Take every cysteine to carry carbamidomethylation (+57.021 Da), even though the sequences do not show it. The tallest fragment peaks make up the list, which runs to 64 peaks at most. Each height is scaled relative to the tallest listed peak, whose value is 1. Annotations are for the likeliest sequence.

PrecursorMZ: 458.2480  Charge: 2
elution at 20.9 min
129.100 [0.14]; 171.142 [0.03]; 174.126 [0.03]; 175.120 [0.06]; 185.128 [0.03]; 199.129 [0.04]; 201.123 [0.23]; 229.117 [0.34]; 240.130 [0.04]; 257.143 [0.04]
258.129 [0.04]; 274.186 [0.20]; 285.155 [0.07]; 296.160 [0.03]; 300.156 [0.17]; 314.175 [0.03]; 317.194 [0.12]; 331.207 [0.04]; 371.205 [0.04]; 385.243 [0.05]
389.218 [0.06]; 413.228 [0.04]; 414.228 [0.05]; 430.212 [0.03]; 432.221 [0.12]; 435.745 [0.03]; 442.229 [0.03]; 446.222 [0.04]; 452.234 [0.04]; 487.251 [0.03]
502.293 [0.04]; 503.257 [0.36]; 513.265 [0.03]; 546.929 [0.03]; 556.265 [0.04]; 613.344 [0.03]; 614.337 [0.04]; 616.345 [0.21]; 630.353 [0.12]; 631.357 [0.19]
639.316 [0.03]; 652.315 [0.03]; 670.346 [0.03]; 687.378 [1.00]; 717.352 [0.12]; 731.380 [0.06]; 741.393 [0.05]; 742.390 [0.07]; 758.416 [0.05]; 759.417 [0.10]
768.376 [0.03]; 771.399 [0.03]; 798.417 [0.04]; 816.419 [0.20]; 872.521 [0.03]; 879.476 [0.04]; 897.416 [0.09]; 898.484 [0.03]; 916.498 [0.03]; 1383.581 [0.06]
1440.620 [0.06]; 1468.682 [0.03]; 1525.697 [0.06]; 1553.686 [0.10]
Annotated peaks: 175.120: y1, 185.128: int AL, 201.123: a2, 229.117: b2, 300.156: b3, 317.194: y3, 432.221: y4, 503.257: y5, 616.345: y6, 670.346: b7, 687.378: y7, 798.417: y8-H2O, 816.419: y8
Hits: {"VEALADAAR": "very strong, 99%"}
Monoisotopic mass: 914.4821 Da
Error: -0.8 ppm
Explained intensity: 51%
Backbone bonds with an ion: 8 of 8
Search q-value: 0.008
Observed mass: 914.481 Da
Order not fixed by the main ion series: none

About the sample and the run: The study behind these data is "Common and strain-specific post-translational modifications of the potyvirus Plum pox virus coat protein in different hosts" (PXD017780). Virions precipitated with methanol-chloroform, reduced, alkylated, digested with Lys-C/trypsin, phosphopeptides enriched by IMAC and Oligo R3, analyzed by nano LC-MS/MS on TripleTOF 5600 in data-dependent mode. Sample details: material: purified virions; extract: phosphopeptide enrichment (IMAC). Proteins were proteolysed with trypsin. Source instrument: TripleTOF 5600.